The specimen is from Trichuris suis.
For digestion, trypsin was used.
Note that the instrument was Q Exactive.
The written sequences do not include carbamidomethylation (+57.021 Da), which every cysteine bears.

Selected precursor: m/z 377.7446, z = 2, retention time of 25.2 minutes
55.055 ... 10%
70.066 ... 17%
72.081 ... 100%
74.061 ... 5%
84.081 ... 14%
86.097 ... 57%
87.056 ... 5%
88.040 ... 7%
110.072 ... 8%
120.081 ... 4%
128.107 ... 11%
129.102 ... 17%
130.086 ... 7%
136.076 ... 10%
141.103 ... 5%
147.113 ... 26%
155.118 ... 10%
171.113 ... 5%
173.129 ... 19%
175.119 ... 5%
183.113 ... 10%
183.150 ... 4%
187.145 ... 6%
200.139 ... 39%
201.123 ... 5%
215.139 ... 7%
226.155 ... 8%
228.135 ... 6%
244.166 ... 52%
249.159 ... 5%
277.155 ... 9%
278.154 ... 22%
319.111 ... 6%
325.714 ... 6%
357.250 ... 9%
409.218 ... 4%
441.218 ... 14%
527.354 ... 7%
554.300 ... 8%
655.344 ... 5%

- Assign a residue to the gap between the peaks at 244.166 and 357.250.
  The gap amounts to 113.084; the matching residue is leucine or isoleucine (L/I) at residue mass 113.084.

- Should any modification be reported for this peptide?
  None.

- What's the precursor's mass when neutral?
  753.475 Da, found by subtracting 1.00728 from the m/z and multiplying the difference by 2.

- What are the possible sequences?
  {"NIAVIPK": "95%"}

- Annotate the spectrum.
  147.113: y1 | 244.166: y2 | 357.250: y3 | 527.354: y5 | 228.135: b2 | 129.102: y1-H2O | 130.086: y1-NH3 | 226.155: y2-H2O | 87.056: a1 | 200.139: a2 | 171.113: internal AV | 70.066: imm(P) | 72.081: imm(V) | 84.081: imm(K-NH3) | 86.097: imm(L/I)

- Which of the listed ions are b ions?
  b2.